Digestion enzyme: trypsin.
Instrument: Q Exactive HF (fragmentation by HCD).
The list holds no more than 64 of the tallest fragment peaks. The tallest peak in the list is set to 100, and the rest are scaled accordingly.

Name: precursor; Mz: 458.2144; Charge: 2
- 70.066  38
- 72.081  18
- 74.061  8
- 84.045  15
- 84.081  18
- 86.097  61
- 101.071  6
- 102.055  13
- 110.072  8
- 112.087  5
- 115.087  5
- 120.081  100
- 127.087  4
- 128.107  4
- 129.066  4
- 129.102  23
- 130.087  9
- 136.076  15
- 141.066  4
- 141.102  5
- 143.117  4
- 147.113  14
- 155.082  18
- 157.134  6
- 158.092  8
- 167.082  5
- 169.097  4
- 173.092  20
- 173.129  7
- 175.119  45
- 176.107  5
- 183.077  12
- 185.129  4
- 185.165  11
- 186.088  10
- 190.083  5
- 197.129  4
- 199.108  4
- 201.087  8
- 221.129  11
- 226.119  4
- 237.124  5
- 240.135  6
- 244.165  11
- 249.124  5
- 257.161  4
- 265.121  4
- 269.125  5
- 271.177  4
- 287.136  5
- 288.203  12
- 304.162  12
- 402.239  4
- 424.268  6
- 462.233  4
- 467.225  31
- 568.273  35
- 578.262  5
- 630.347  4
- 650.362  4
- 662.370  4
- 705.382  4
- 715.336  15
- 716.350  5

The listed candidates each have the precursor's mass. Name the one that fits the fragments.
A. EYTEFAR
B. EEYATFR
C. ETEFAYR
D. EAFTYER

D, peptide EAFTYER. Matching b and y ions: 1 for A, 1 for B, 1 for C and 6 for D.

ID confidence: 98%
Interpreted peaks:
- 74.06: T immonium
- 84.05: E-H2O immonium
- 102.06: a1
- 112.09: R-NH3 immonium
- 120.08: F immonium
- 136.08: Y immonium
- 158.09: y1-NH3
- 173.09: a2
- 175.12: y1
- 183.08: b2-H2O
- 201.09: b2
- 221.13: int. FT-CO
- 249.12: int. FT
- 287.14: y2-NH3
- 304.16: y2
- 467.23: y3
- 568.27: y4
- 715.34: y5